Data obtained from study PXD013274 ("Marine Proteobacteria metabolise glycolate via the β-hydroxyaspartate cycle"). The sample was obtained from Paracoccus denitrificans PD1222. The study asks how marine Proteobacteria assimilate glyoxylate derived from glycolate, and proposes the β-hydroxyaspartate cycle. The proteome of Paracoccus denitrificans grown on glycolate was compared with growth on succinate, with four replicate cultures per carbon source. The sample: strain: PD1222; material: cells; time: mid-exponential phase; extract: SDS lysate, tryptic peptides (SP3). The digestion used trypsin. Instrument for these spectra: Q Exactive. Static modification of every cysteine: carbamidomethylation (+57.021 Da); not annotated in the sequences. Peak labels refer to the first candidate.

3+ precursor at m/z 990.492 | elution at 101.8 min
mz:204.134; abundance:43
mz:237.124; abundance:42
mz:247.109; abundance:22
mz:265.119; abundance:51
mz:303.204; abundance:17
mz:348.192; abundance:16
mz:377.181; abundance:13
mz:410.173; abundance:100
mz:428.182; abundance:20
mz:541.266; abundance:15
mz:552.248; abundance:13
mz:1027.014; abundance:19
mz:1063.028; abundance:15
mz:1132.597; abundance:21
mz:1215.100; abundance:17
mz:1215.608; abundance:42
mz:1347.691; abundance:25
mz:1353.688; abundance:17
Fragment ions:
m/z 204.134: y2
m/z 303.204: y3
m/z 1132.597: y10
m/z 1347.691: y13
m/z 1027.014: y19++
m/z 1215.100: y23++
m/z 265.119: b2
m/z 428.182: b3
m/z 541.266: b4
m/z 247.109: b2-H2O
m/z 410.173: b3-H2O
m/z 237.124: a2
m/z 348.192: internal YLA
m/z 377.181: internal AAYA
m/z 1215.608: y23++ isotope
Possible sequences:
#1 YTYLAAYAYALTQEGGTPEKAQEFVGK | 90%
Chemical formula: C137H201N31O43 | Monoisotopic mass: 2968.4495 Da | Intensity explained: 91% | Bonds covered: 8 of 26 | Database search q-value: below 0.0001 | Protein: Sulfate ABC transporter, periplasmic sulfate-binding protein (Pden_1798, A1B301) | Protein positions: 156-182 | Protein's organism: Paracoccus denitrificans | Order taken from the database: Y1-T2, A5-A8, Y9-E14, G15-T17, P18-F24, G26-K27